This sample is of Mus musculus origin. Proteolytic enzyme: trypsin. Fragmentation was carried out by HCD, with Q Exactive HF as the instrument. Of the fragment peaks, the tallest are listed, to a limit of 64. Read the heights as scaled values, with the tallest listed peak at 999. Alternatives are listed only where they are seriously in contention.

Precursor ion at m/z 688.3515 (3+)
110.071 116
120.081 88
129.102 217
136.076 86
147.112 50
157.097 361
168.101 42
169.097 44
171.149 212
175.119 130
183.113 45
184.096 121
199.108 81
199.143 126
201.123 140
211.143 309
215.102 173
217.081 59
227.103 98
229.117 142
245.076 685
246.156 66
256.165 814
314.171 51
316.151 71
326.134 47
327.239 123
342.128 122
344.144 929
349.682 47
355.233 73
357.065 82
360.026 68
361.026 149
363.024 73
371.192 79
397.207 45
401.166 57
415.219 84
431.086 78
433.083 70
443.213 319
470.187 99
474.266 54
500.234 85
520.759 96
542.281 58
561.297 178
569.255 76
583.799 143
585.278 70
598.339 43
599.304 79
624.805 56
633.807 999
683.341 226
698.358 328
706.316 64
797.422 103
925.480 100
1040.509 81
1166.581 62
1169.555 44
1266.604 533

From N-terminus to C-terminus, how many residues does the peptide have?
Its length is 18 residues.

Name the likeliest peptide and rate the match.
  VGVVDEVVPEDQVHSK[+100.0160]AR: almost certain

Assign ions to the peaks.
633.807  y10²⁺
344.144  int VDE
256.165  b3
245.076  int DE
157.097  b2
698.358  y5
443.213  int VVDE
683.341  y11²⁺
129.102  a2
171.149  int VV-CO
561.297  y4
215.102  int VD
229.117  int EV
201.123  int EV-CO
175.119  y1
199.143  int VV
327.239  a4
342.128  int PED
110.071  H immonium
797.422  y6
925.480  y7
470.187  int PEDQ
227.103  int PE
520.759  y8²⁺
1040.509  y8
199.108  int PE-CO
599.304  b6
371.192  int GVVD
569.255  int PEDQV
355.233  b4
316.151  int SK[+100.0160]
585.278  y9²⁺
246.156  y2
706.316  int PEDQVH
217.081  int DE-CO
624.805  y10-H2O²⁺
474.266  y3
314.171  int VVD
349.682  y5²⁺
326.134  int VDE-H2O
1169.555  y9

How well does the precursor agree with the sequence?
The m/z calculates to 688.3516, so the error is -0.2 ppm.